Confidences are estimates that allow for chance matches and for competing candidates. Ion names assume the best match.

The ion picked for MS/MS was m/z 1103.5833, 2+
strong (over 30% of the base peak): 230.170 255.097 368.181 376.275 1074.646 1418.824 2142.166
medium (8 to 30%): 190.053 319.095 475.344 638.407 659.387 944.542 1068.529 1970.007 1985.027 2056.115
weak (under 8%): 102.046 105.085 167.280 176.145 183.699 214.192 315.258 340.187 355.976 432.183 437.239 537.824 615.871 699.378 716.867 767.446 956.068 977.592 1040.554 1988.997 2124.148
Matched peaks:
376.275 y1 +K[TMT6plex]
475.344 y2 +V
638.407 y3 +Y
767.446 y4 +E
977.592 y6 +PL
1074.646 y7 +P
615.871 y8++ +R
659.387 y9++ +S
1418.824 y10 +T
944.542 y14++
190.053 b1 +[Acetyl]-M[Oxidation]
319.095 b2 +E
432.183 b3 +L
255.097 b2-CH4SO
368.181 b3-CH4SO
1068.529 b9-CH4SO
340.187 PLE internal
437.239 PPLE internal
230.170 whole tag
Ranked matches:
#1 [Acetyl]-M[Oxidation]ELIQDTSRPPLEYVK[TMT6plex] (prob. 99%)
Formula: C95[13C]4H161N22[15N]O31S
Calculated monoisotopic mass: 2205.1554 Da
Precursor error: -1.5 ppm
Explained intensity: 67%
Cleavages seen: 12 of 15
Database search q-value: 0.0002
Order taken from the database: I4-D6, P11-L12

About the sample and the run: The sample under study is from Homo sapiens. Experimental condition: material: secretome (cell culture supernatant). Peptides were produced with trypsin as the protease. Data acquired on Q Exactive.